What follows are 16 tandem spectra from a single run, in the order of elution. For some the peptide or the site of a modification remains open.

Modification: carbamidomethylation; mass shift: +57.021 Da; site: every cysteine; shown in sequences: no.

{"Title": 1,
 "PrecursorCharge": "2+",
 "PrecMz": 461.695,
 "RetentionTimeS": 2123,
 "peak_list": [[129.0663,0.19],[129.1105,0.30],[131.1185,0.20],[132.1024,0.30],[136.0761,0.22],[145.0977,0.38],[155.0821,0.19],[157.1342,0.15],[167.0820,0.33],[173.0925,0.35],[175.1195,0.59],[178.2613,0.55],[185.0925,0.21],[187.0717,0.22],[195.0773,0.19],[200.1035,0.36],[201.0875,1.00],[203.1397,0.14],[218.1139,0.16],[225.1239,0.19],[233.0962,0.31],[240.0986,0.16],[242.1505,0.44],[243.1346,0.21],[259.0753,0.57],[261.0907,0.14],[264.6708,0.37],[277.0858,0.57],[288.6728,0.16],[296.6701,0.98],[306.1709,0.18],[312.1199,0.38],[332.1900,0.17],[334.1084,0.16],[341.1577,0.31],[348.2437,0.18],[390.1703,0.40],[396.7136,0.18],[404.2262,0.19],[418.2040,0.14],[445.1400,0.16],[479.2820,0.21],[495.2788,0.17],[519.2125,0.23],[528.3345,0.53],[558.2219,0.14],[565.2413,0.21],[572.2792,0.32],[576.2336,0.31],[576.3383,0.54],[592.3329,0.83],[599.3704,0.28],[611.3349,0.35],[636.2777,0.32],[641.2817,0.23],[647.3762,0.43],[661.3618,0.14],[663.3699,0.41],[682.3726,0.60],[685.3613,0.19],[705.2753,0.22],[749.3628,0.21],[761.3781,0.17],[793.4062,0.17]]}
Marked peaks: 218.11: y2; 243.13: b2; 390.17: b3; 519.21: b4; 576.23: b5; 705.28: b6; 200.10: y2-H2O; 201.09: y2-NH3; 225.12: b2-H2O; 558.22: b5-H2O; 641.28: b6-CH4SO
Possible sequences:
- LEM[Oxidation]EGEQA, probability 75%

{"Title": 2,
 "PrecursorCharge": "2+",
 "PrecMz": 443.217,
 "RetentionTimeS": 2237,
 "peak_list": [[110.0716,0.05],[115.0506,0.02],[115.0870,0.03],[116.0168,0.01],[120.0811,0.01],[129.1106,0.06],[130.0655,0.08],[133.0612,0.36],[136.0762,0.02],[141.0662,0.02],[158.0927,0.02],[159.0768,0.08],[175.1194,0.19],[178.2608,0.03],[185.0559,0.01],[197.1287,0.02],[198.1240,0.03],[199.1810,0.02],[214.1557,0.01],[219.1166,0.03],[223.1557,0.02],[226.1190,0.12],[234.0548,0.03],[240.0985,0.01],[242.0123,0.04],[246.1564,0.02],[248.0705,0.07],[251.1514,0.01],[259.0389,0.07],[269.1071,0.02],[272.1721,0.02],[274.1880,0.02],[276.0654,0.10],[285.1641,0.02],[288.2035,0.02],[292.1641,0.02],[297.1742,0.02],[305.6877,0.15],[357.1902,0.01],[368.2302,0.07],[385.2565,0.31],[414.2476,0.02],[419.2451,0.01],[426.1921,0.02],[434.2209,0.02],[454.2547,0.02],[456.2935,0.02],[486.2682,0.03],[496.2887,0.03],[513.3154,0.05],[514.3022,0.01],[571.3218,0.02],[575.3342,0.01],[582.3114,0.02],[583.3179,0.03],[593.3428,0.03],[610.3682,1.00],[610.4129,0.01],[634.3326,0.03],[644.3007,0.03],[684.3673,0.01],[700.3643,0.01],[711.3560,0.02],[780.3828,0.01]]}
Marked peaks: 175.12: y1; 288.20: y2; 385.26: y3; 513.32: y4; 610.37: y5; 305.69: y5^2; 276.07: b2; 158.09: y1-NH3; 368.23: y3-NH3; 496.29: y4-NH3; 593.34: y5-NH3; 297.17: y5-NH3^2; 248.07: a2; 198.12: int. PQ-CO; 226.12: int. PQ
Possible sequences:
- DCPQPIR, probability 95%
Molecular formula: C36H60N12O12S; Bonds covered: 5 of 6; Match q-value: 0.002; Order not shown by the fragments: D1-C2

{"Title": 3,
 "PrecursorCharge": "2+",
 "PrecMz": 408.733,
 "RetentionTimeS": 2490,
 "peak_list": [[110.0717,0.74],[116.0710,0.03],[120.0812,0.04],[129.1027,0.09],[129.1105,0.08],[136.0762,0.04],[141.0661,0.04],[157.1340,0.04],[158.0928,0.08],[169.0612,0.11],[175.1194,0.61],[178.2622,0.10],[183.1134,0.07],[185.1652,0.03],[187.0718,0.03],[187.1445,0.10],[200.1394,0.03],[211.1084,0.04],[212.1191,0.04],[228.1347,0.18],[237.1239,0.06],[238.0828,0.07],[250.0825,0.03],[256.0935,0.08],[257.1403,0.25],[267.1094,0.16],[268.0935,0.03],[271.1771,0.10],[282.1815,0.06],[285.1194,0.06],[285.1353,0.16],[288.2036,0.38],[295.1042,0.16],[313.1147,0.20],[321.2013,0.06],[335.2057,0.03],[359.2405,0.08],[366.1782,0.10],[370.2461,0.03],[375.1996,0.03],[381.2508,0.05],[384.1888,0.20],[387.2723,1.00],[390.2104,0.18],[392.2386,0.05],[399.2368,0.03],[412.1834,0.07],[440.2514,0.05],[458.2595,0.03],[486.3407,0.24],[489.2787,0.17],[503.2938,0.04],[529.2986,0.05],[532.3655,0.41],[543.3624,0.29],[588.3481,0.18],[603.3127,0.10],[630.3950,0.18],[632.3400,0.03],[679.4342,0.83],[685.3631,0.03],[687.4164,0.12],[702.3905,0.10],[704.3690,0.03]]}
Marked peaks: 175.12: y1; 288.20: y2; 387.27: y3; 486.34: y4; 543.36: y5; 630.40: y6; 687.42: y7; 187.07: b2; 158.09: y1-NH3; 271.18: y2-NH3; 370.25: y3-NH3; 335.21: y7-H2O^2; 169.06: b2-H2O; 256.09: b3-H2O; 313.11: b4-H2O; 412.18: b5-H2O
Possible sequences:
- EGSGVVIR, probability 99%
Molecular formula: C34H61N11O12; Bonds covered: 7 of 7; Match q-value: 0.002; Order not shown by the fragments: none

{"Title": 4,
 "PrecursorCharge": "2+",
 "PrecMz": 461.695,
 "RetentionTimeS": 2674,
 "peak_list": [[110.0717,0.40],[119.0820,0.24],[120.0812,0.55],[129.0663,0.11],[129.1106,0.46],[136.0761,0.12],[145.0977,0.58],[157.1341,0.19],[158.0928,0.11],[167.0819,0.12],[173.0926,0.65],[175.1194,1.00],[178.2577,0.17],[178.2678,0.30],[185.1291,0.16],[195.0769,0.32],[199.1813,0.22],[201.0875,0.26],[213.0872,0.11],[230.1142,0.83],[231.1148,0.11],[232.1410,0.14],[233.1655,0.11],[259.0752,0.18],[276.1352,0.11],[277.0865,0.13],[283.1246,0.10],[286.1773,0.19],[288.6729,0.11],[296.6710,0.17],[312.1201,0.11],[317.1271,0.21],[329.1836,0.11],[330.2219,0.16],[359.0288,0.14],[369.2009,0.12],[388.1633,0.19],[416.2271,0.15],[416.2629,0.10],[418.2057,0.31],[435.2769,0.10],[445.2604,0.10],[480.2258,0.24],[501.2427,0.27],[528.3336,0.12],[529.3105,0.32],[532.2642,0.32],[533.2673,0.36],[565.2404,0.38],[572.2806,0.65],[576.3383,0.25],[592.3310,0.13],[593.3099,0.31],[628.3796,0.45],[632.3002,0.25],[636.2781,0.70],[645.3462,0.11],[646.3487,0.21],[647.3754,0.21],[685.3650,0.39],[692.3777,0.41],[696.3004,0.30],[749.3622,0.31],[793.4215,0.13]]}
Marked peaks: 201.09: y2-NH3
Possible sequences:
- LEM[Oxidation]EGEQA, probability 50%

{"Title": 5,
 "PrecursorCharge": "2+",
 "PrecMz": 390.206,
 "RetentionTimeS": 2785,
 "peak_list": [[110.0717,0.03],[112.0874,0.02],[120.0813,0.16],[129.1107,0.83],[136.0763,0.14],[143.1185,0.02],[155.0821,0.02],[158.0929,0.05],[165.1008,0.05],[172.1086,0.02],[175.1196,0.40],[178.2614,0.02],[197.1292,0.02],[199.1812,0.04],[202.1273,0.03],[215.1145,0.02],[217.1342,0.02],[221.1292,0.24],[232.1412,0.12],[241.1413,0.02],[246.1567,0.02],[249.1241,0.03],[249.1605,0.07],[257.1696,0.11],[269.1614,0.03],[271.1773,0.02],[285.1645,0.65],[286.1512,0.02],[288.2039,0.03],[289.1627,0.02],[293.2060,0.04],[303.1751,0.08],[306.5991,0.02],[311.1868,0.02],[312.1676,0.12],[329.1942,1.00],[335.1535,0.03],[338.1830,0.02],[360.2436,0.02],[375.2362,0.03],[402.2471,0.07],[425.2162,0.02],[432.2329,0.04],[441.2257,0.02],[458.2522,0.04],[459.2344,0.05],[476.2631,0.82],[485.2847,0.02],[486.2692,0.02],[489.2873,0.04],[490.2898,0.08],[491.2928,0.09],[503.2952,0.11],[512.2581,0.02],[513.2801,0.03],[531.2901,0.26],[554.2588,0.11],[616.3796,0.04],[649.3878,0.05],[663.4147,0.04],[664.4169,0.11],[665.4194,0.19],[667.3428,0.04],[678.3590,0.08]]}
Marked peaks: 175.12: y1; 232.14: y2; 303.18: y3; 402.25: y4; 503.30: y5; 158.09: y1-NH3; 215.11: y2-NH3; 286.15: y3-NH3; 485.28: y5-H2O; 486.27: y5-NH3; 249.12: a2; 112.09: imm. R-NH3; 120.08: imm. F
Possible sequences:
- FETVAGR, probability 90%
Molecular formula: C34H54N10O11; Bonds covered: 5 of 6; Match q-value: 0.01; Order not shown by the fragments: F1-E2

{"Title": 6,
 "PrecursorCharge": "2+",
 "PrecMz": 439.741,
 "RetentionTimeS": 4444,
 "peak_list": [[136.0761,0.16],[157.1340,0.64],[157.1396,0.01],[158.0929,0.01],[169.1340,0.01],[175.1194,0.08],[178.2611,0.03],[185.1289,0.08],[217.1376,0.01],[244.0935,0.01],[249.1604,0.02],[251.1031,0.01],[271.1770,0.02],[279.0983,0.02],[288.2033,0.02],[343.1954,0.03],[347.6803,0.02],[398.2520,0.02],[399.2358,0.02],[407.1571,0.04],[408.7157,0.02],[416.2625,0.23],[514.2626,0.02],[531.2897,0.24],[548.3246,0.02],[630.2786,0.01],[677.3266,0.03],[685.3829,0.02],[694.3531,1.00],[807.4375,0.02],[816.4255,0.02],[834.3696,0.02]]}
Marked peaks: 175.12: y1; 288.20: y2; 416.26: y3; 531.29: y4; 694.35: y5; 347.68: y5^2; 807.44: y6; 185.13: b2; 158.09: y1-NH3; 271.18: y2-NH3; 398.25: y3-H2O; 399.24: y3-NH3; 514.26: y4-NH3; 677.33: y5-NH3; 157.13: a2; 244.09: int. DQ; 251.10: int. YD-CO; 279.10: int. YD; 407.16: int. YDQ; 136.08: imm. Y
Possible sequences:
- ALYDQIR, probability 55%
- AIYDQLR, probability 40%
Leucine and isoleucine cannot be told apart here.

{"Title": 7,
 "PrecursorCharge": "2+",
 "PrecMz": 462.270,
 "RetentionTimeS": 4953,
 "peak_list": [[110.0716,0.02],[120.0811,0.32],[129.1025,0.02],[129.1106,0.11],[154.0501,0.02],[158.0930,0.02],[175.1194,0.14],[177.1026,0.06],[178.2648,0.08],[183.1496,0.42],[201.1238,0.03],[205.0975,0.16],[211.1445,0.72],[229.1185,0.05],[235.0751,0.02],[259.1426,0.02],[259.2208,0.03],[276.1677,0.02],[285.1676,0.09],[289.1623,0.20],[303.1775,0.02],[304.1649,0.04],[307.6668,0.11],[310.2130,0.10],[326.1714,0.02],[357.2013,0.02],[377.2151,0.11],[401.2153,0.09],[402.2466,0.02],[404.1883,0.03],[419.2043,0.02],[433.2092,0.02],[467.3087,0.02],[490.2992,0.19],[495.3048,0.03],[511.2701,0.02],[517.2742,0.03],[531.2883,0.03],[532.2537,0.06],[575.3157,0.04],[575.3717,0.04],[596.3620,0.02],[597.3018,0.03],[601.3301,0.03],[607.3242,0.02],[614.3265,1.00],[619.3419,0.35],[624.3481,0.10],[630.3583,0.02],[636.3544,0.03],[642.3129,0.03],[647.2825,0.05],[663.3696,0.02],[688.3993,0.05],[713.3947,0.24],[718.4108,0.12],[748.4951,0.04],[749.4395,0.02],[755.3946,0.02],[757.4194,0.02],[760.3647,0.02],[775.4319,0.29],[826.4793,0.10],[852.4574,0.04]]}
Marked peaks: 175.12: y1; 289.16: y3; 404.19: y4; 517.27: y5; 259.14: y5^2; 614.33: y6; 307.67: y6^2; 713.39: y7; 357.20: y7^2; 826.48: y8; 211.14: b2; 310.21: b3; 158.09: y1-NH3; 597.30: y6-NH3; 183.15: a2; 201.12: int. LD-CO; 229.12: int. LD; 326.17: int. PLD
Possible sequences:
- PLVPLDGGR, probability 90%
Molecular formula: C41H70N12O12; Bonds covered: 7 of 8; Order not shown by the fragments: none
Looks chimeric with: FGVEITTR [z=2] - 205.10: b2; 276.17: y2; 304.16: b3; 377.22: y3; 433.21: b4; 490.30: y4; 619.34: y5; 718.41: y6; 775.43: y7

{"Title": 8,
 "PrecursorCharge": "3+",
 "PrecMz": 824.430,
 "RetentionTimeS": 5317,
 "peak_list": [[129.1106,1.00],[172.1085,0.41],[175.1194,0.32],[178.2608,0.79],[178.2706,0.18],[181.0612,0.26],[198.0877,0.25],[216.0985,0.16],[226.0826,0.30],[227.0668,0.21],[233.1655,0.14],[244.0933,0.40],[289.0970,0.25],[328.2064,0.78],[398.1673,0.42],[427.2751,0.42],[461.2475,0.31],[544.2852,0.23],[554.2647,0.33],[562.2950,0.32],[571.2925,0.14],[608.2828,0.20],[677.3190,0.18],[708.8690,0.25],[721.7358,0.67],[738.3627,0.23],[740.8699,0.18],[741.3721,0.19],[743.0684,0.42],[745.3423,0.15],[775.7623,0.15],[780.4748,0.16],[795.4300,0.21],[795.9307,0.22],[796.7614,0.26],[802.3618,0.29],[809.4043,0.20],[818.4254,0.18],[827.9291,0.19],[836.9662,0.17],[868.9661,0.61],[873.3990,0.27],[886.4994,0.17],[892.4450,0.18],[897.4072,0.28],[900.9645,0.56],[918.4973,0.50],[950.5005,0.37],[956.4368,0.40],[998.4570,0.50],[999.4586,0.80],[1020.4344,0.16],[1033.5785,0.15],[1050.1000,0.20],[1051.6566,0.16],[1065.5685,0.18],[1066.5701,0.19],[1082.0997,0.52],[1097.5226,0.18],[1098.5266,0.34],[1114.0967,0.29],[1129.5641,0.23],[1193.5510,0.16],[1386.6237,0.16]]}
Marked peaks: nothing assigned
Possible sequences: unassigned

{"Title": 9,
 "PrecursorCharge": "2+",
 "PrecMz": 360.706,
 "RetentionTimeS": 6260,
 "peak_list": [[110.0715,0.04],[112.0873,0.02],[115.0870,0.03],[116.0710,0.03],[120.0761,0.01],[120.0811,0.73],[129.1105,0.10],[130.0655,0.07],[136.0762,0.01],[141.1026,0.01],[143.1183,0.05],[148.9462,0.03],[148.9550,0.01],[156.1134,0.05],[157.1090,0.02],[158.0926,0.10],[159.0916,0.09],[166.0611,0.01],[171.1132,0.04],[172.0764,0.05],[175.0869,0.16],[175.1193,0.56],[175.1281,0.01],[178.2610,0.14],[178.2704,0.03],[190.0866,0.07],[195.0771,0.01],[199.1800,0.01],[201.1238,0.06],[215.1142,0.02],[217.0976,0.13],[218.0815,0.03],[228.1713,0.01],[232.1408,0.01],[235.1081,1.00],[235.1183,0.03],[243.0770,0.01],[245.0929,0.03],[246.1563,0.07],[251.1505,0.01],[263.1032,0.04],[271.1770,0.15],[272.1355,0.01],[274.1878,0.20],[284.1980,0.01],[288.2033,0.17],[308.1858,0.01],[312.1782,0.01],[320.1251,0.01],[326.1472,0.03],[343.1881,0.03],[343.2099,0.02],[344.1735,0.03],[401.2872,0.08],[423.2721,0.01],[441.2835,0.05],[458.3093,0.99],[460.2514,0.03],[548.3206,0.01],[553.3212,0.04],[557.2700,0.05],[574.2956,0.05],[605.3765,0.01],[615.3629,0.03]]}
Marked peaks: nothing assigned
Possible sequences: unknown

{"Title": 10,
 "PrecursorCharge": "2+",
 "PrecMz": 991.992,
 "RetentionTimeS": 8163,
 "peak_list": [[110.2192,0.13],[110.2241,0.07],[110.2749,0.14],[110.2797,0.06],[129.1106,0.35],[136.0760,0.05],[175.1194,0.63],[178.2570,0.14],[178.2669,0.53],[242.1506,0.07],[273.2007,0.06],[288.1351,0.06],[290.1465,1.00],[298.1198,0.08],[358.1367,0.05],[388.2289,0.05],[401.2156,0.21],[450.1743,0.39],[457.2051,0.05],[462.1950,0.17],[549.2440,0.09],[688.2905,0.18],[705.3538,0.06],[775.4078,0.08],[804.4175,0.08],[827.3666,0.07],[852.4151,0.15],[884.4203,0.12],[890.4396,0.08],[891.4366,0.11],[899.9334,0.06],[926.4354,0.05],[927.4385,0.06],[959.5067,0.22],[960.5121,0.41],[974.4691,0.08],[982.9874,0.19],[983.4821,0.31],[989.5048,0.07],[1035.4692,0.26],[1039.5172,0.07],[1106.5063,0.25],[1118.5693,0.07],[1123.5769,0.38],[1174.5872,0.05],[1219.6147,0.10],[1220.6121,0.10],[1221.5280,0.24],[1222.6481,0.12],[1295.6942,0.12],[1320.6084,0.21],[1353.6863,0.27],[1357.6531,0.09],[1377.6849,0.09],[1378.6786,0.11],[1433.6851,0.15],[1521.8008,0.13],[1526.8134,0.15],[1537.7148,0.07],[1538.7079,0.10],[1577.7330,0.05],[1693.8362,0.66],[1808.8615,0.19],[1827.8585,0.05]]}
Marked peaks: 175.12: y1; 290.15: y2; 462.20: y4; 688.29: y6; 899.93: y16^2; 242.15: b3; 927.44: b9; 1295.69: b12; 1521.80: b14; 1693.84: b16; 1808.86: b17; 827.37: y7-NH3; 926.44: y8-NH3; 1039.52: y9-NH3; 1357.65: y12-NH3; 1577.73: y14-NH3; 982.99: parent-H2O^2; 983.48: parent-NH3^2; 136.08: imm. Y
Possible sequences:
- IAGFGYGNFLVRPEGDDR, probability 90%
Molecular formula: C89H131N25O27; Bonds covered: 7 of 17; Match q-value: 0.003; Order not shown by the fragments: I1-A2, F4-F9, L10-R12, P13-E14, G15-D16

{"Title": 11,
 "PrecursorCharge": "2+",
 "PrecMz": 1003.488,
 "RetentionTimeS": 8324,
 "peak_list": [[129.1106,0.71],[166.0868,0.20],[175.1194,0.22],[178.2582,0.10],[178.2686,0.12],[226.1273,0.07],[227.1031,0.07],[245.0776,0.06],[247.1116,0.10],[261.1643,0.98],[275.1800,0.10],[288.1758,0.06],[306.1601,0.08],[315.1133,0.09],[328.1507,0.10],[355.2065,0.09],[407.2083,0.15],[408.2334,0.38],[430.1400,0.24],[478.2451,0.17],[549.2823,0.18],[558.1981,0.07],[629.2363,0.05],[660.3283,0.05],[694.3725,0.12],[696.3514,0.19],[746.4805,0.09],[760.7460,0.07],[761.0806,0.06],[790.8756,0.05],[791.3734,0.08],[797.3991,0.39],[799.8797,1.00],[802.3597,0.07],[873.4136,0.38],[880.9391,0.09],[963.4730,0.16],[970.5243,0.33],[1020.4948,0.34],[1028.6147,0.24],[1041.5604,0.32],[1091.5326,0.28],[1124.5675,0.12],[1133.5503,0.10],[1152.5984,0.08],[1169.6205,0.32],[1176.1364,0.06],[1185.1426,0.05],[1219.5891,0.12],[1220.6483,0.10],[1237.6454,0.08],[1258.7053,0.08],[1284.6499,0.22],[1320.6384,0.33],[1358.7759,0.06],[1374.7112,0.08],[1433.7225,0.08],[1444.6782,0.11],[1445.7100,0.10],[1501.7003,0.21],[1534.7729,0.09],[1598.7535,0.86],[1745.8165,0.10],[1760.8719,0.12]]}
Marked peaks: nothing assigned
Possible sequences: not identified

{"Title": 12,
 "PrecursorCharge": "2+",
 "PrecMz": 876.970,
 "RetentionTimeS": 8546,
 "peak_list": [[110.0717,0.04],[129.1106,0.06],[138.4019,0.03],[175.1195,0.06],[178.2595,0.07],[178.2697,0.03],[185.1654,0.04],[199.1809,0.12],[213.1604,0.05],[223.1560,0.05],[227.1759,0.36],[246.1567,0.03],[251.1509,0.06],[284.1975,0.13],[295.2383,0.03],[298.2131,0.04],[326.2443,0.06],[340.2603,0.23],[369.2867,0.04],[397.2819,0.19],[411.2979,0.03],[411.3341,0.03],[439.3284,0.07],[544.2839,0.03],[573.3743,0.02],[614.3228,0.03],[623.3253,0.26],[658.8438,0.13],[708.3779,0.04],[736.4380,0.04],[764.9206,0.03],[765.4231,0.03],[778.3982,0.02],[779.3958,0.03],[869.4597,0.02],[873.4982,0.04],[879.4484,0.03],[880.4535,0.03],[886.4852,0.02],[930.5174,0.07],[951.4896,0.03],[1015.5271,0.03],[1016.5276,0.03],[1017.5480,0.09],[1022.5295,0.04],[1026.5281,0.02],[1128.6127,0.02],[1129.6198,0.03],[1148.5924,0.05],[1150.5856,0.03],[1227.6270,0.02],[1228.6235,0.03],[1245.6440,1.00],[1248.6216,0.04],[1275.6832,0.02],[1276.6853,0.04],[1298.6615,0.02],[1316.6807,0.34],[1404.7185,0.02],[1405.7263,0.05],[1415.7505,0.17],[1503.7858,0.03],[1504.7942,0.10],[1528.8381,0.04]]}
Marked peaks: nothing assigned
Possible sequences: no peptide assigned

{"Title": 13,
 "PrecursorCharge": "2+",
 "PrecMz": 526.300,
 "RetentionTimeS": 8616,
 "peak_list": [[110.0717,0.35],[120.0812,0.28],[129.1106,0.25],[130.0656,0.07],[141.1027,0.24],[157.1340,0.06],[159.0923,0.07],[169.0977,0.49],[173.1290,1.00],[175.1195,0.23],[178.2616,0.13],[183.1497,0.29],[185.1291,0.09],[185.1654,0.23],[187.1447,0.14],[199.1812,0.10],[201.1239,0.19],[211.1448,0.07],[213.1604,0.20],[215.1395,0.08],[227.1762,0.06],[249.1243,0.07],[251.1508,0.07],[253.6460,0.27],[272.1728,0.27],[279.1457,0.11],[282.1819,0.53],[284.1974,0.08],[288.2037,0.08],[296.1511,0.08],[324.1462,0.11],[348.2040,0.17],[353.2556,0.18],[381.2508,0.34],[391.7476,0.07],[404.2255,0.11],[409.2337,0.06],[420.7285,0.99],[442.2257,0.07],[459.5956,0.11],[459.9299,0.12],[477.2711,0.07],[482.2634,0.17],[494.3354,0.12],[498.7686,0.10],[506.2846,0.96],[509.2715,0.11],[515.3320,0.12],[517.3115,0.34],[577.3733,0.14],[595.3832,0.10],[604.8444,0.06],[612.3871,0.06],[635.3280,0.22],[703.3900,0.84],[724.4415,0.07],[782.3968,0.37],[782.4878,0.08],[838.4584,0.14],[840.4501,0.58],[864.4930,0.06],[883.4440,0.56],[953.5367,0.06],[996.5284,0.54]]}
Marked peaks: nothing assigned
Possible sequences: not identified

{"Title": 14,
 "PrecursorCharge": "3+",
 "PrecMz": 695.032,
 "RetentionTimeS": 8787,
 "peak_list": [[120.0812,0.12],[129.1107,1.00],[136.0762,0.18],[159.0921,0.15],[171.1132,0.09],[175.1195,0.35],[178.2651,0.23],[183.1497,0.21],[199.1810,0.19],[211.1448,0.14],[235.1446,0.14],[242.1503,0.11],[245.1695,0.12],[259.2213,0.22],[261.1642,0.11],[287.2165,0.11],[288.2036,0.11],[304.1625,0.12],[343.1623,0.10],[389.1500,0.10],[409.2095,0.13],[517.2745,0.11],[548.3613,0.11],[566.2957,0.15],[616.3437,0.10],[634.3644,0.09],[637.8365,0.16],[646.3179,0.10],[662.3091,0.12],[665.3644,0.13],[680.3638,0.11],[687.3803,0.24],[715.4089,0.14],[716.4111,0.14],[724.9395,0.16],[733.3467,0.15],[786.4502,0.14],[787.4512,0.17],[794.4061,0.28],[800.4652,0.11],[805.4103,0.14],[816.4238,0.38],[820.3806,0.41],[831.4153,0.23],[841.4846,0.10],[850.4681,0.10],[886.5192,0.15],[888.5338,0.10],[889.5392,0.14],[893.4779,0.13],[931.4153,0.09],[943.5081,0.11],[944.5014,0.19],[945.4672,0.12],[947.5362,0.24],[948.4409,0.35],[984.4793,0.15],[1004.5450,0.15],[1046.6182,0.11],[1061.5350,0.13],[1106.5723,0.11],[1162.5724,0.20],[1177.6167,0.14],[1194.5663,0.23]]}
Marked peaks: nothing assigned
Possible sequences: no confident match

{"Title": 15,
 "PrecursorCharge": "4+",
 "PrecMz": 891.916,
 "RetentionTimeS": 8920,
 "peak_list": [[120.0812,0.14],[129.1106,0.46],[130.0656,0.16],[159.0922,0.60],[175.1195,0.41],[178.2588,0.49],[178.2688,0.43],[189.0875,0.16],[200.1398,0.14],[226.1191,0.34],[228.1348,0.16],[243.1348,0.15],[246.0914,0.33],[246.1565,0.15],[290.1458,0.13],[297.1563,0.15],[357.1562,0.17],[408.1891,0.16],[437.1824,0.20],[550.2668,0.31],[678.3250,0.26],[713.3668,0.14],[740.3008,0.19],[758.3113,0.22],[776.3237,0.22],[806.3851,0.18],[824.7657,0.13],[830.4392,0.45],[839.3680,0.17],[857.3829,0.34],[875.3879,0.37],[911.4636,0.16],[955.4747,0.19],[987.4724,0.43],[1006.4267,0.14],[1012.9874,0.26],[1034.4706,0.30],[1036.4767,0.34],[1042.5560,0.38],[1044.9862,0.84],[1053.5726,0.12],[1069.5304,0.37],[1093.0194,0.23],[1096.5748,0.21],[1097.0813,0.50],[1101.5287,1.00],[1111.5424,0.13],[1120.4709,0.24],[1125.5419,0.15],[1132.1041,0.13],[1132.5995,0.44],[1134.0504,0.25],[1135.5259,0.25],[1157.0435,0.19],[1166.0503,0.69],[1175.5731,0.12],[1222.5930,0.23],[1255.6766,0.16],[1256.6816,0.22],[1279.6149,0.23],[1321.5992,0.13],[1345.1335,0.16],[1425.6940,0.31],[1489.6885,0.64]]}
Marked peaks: nothing assigned
Possible sequences: unassigned

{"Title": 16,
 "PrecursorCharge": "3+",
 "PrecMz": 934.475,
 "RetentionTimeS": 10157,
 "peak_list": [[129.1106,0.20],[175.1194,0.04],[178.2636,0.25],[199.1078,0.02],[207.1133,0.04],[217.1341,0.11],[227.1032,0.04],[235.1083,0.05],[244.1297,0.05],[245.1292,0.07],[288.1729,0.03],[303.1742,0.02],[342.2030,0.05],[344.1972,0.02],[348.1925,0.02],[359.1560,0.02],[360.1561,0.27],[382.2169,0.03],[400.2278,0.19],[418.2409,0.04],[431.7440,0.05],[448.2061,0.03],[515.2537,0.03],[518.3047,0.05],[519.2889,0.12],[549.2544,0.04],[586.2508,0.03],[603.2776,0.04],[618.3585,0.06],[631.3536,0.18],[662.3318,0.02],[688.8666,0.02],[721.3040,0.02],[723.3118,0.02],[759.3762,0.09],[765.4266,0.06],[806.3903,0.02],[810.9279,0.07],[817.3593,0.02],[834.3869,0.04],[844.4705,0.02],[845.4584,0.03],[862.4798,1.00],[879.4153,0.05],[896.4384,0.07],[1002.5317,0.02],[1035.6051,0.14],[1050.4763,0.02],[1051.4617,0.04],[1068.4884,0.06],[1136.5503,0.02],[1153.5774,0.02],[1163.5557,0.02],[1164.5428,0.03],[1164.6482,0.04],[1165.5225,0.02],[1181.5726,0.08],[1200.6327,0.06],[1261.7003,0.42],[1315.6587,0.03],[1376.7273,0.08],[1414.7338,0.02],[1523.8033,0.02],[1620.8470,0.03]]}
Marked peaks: nothing assigned
Possible sequences: not identified

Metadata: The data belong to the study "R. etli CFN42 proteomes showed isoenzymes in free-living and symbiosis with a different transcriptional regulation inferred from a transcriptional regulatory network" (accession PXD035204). The sample was prepared from Rhizobium etli CFN 42. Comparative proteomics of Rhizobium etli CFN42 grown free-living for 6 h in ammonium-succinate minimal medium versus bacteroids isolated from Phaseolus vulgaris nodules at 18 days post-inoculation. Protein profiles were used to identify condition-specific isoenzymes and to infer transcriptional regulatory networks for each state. Conditions of this sample: strain: CFN42; material: free-living cells; setting: free-living culture; time: 6 h growth; medium: minimal medium with ammonium chloride and succinate. The sample was digested using trypsin. For these measurements the instrument was LTQ and fragmentation was done by HCD.